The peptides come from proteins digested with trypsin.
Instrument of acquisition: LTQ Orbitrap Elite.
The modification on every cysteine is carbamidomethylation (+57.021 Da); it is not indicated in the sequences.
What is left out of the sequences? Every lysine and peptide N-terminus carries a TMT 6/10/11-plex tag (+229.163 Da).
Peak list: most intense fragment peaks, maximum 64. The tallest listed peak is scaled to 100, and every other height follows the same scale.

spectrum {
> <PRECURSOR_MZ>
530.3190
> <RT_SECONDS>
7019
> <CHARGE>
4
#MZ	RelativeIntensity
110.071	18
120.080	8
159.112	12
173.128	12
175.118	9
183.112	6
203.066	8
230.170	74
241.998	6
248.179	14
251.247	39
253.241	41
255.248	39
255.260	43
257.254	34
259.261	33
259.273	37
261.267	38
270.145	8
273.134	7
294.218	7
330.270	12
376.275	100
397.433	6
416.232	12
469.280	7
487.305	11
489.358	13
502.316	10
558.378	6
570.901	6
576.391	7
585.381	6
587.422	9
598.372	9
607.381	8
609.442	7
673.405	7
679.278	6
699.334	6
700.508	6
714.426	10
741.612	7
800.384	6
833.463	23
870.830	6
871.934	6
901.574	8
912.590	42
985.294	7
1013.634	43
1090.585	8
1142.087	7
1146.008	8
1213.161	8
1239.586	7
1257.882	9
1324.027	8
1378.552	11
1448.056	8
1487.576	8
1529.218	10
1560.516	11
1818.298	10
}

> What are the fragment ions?
y1 = 376.275 | whole tag = 230.170 | b5 = 1013.634 | b4 = 912.590 | y2 = 489.358 | b9^2 = 714.426 | b1 = 587.422 | b7-18^2 = 598.372 | b7^2 = 607.381 | y4-18 = 673.405 | y3 = 576.391 | b1^2 = 294.218 | b2 = 700.508 | y3-18 = 558.378

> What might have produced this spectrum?
KIPDTISVDDSIK
P(correct): 99%

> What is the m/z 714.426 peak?
The peak at m/z 714.426 belongs to b9^2, i.e. the first 9 residues (KIPDTISVD), charge 2+.

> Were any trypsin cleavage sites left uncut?
Missed after K1; count 1.